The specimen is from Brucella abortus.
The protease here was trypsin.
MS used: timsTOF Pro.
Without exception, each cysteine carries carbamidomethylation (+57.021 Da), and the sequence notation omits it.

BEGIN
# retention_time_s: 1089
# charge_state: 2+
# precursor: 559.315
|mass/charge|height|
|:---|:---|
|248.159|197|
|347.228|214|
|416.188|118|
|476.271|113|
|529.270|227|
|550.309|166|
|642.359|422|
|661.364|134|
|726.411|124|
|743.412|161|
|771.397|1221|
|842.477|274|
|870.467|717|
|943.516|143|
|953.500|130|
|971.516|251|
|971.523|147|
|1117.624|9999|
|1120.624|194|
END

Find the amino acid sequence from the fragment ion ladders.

Precursor record: m/z 559.315 | charge 2+ | neutral mass 1116.615 Da.

Reading the y ions from the C-terminus, with water plus a proton (19.018) as the start:
y2 248.159: +229.141 = perhaps K + T (order unknown)
y3 347.228: +99.069 = V
y4 476.271: +129.043 = E
What remains between the final y ion and the whole peptide (MH+)? 641.35 = a gap, not read here

b ladder from the N-terminus, baseline proton = 1.007:
b 416.188: +415.181 = a gap, not read here
b 529.270: +113.082 = L/I
b 642.359: +113.089 = L/I
b 771.397: +129.038 = E
b 870.467: +99.070 = V
b 971.516: +101.049 = T
How far from the last b ion to MH+ minus water? 128.10 = K

Together the steps give [415.181 Da]LLEVTK, with each open stretch written as its mass. Mass does not tell L from I, so L stands for either.

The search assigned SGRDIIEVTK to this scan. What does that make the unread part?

Gap 415.181 -> SGRD (415.182)
Its calculated mass is 1116.614 Da, and the precursor gives 1116.615.

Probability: 99%
Matched peaks:
* 1117.624 = precursor+
* 771.397 = b7+
* 870.467 = b8+
* 642.359 = b6+
* 971.516 = b9+
* 529.270 = b5+
* 347.228 = y3+
* 248.159 = y2+
* 550.309 = precursor-H2O++
* 943.516 = a9+
* 953.500 = b9-H2O+
* 416.188 = b4+
* 476.271 = y4+